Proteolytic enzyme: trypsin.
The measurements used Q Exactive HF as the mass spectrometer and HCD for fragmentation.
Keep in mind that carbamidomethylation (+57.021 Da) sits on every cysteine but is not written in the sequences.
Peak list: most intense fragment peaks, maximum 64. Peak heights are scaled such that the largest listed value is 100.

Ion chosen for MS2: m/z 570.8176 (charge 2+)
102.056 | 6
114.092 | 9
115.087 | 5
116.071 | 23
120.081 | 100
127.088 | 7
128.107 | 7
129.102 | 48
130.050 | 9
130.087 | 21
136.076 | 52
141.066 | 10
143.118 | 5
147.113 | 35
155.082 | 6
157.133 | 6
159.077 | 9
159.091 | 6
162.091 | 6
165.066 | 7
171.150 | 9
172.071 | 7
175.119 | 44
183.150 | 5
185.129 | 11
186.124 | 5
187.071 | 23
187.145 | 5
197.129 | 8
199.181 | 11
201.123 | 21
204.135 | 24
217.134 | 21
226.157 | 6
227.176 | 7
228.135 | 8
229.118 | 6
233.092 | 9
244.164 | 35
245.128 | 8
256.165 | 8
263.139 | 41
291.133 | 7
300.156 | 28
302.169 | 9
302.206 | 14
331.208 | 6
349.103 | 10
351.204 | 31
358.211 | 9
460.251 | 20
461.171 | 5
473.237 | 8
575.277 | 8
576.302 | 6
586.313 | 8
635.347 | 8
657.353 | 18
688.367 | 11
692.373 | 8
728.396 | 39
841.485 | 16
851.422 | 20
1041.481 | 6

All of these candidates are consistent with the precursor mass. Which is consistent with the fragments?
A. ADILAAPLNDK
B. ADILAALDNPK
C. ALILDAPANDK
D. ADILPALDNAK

Selected: B, ADILAALDNPK.

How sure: 0.99
Ion assignments: 129.102: y1-H2O, 130.087: y1-NH3, 147.113: y1, 159.077: a2, 187.071: b2, 226.157: y2-H2O, 244.164: y2, 256.165: internal-LAA, 300.156: b3, 358.211: y3, 473.237: y4, 586.313: y5, 657.353: y6, 728.396: y7, 841.485: y8